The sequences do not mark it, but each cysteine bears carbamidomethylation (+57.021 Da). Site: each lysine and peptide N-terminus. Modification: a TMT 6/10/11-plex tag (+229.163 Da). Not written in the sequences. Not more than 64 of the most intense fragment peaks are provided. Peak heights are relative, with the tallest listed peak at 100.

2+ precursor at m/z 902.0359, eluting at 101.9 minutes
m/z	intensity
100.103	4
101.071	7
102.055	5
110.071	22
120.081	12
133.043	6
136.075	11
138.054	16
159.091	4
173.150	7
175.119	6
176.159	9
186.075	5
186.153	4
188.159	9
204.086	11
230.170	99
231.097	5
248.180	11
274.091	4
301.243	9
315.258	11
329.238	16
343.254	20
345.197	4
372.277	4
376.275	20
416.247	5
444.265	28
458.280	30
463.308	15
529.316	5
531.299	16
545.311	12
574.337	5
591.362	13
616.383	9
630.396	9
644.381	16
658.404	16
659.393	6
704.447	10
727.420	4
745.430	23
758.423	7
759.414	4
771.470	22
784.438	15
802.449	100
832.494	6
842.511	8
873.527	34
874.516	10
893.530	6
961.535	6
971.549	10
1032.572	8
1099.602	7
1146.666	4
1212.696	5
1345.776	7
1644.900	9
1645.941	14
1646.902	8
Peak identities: imm. Q = 101.07, imm. E = 102.06, tag ion = 230.17, a1+ = 315.26, b1+ = 343.25, y1+ = 376.28, b2+ = 458.28, y2+ = 463.31, b3+ = 545.31, y3-NH3+ = 574.34, y3+ = 591.36, a4+ = 630.40, b4+ = 658.40, y4+ = 704.45, b5+ = 771.47, y5+ = 832.49, b6+ = 842.51, parent-NH3++ = 893.53, y6+ = 961.54, b7+ = 971.55, y7+ = 1032.57, b8+ = 1099.60, b9+ = 1212.70, y10+ = 1345.78
Candidate peptides:
- LDSLLAEQLQSK (prob. 99%)
Modifications: only the fixed ones
Elemental formula: C74[13C]8H141N17[15N]2O25
Theoretical neutral mass: 1802.0555 Da
Cleavages seen: 11 of 11
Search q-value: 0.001
From protein: Fc gamma binding protein (FCGBP, A0A3Q2I7S8)
Measured neutral mass: 1802.057 Da
Stretches of unproven order: none

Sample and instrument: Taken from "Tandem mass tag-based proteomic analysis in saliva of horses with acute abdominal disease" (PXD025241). The specimen is from Equus caballus. Conditions of this sample: material: saliva; mixed conditions: acute abdominal disease and healthy horses with pooled internal standard. Peptides were produced with trypsin as the protease. What were the spectra measured on? Q Exactive Plus.